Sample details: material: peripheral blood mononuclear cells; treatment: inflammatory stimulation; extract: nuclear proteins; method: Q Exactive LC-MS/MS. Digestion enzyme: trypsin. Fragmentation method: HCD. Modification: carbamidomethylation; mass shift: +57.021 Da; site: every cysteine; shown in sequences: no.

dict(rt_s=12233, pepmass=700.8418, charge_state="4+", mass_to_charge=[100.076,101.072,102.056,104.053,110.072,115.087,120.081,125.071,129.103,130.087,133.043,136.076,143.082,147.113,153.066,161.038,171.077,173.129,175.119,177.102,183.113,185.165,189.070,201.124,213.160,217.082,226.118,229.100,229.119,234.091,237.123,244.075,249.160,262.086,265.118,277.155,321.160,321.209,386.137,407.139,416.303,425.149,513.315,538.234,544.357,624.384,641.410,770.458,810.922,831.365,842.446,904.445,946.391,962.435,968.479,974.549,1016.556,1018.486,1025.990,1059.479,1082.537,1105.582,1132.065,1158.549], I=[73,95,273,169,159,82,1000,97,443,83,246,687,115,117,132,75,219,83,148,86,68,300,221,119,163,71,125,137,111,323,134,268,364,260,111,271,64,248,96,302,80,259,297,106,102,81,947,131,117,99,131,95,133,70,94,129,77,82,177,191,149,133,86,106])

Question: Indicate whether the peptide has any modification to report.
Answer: No, there is none to report.

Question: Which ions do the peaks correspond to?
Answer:
m/z 101.072: immonium Q
m/z 102.056: immonium E
m/z 104.053: immonium M
m/z 120.081: immonium F
m/z 129.103: y1-H2O
m/z 130.087: y1-NH3
m/z 133.043: a1
m/z 136.076: immonium Y
m/z 147.113: y1
m/z 185.165: LV-CO internal
m/z 189.070: MG internal
m/z 201.124: LD-CO internal
m/z 213.160: LV internal
m/z 226.118: PQ internal
m/z 229.119: LD internal
m/z 234.091: a2
m/z 237.123: TY-CO internal
m/z 244.075: b2-H2O
m/z 249.160: YL-CO internal
m/z 262.086: b2
m/z 265.118: TY internal
m/z 277.155: YL internal
m/z 321.209: y5++
m/z 407.139: b3-H2O
m/z 416.303: y3
m/z 425.149: b3
m/z 538.234: b4
m/z 544.357: y4
m/z 624.384: y5-NH3
m/z 641.410: y5
m/z 770.458: y6
m/z 810.922: y13++
m/z 968.479: y16++
m/z 974.549: y8
m/z 1025.990: y17++
m/z 1082.537: y18++
m/z 1105.582: y9
m/z 1132.065: y19++

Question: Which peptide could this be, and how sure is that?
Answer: CTYLVLDEADRMLDMGFEPQIRK
Confidence in the match: 0.99
Alternative assignments: nothing close

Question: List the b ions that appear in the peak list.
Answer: b2, b3 and b4.

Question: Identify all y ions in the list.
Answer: y1, y3, y4, y5, y6, y8, y9, y13, y16, y17, y18 and y19.

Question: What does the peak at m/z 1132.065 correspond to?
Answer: The peak at m/z 1132.065 is y19++: the last 19 residues (VLDEADRMLDMGFEPQIRK), charge 2+.